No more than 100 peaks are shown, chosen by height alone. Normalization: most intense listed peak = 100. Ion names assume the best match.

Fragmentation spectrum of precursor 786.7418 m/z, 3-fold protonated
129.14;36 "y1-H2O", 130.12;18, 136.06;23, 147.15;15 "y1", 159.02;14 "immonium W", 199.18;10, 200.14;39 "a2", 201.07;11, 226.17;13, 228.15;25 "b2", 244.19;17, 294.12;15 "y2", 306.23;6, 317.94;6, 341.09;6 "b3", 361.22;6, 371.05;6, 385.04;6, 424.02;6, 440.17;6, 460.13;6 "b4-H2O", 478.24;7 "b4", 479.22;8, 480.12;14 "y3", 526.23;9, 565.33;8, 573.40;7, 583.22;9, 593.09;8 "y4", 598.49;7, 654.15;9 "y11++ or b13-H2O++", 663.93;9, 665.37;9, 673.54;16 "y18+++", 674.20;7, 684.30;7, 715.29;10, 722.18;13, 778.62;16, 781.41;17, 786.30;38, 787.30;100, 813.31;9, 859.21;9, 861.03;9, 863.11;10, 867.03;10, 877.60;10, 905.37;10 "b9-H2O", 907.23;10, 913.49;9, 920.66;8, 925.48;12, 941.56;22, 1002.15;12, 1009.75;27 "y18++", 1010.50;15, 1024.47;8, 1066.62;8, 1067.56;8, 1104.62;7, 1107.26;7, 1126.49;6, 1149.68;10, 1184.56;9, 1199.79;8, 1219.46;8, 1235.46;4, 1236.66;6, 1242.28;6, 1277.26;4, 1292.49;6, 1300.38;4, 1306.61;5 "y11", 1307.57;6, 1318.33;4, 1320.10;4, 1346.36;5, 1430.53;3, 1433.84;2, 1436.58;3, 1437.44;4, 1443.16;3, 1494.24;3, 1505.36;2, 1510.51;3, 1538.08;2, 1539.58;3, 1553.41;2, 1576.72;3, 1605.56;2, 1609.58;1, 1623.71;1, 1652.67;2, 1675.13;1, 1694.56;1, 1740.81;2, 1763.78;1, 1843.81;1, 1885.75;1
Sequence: NIIHGSDSVESANKEIALWFK
Match confidence: almost certain
PTMs: none | Explained intensity: 26% | Bond coverage: 8 of 20 | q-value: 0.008 | Stretches of unproven order: N1-I2, G5-E10, S11-A17

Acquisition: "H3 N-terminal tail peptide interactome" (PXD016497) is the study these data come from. The biological material was derived from Xenopus laevis. The sample: material: egg extract; extract: biotinylated H3.3 N-terminal tail peptide pull-down, streptavidin beads. The peptides result from digestion with trypsin. Instrument and fragmentation method: Orbitrap Fusion, HCD. Fragment m/z values are accurate only to about 0.5.